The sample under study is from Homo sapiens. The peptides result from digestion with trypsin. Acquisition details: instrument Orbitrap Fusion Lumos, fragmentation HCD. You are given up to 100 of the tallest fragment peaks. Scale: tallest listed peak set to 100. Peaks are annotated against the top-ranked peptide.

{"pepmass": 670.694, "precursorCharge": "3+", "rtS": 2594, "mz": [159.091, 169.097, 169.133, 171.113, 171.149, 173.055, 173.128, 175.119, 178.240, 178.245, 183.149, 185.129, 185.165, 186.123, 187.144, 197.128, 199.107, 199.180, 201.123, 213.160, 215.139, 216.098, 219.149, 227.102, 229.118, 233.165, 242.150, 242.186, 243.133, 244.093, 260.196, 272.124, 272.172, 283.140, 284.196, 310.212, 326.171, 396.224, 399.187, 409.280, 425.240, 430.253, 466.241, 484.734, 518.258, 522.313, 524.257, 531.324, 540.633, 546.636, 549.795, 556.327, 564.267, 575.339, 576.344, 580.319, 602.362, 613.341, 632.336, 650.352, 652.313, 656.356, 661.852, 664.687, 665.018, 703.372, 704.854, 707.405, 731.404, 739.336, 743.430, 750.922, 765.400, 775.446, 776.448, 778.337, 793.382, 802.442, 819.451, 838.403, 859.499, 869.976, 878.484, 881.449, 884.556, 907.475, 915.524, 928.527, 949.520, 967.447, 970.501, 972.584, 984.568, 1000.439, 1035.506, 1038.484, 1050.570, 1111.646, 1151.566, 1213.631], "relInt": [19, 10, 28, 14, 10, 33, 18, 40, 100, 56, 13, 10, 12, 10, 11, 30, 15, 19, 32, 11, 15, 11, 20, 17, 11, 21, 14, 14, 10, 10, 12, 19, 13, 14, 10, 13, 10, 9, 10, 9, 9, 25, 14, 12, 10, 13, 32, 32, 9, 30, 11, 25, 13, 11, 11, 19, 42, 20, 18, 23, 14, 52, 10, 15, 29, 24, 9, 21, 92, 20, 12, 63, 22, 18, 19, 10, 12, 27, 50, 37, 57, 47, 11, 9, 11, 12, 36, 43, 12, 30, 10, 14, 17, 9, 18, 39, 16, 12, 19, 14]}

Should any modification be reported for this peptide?
Yes. To be listed: carbamylation on the N-terminus.

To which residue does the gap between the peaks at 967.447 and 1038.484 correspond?
The step is 71.037; alanine (A) has residue mass 71.037 and matches it.

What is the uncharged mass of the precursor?
2009.060 Da [(m/z − 1.00728) × 3].

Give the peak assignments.
173.06 = b1 | 175.12 = y1 | 216.10 = internal AGS | 242.15 = internal AAV | 272.12 = b2 | 430.25 = y8++ | 522.31 = y10++ | 531.32 = y5 | 546.64 = y16+++ | 580.32 = y17+++ | 602.36 = y6 | 613.34 = y18+++ | 664.69 = parent-H2O+++ | 665.02 = parent-NH3+++ | 704.85 = b13++ | 707.41 = y14++ | 731.40 = y7 | 739.34 = b7 | 750.92 = y15++ | 819.45 = y16++ | 838.40 = b8 | 859.50 = y8 | 869.98 = y17++ | 967.45 = b9 | 972.58 = y9 | 1038.48 = b10 | 1151.57 = b11

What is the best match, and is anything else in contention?
(+43.01)-EVTHSAAVEALKEAGSIVR, 0.85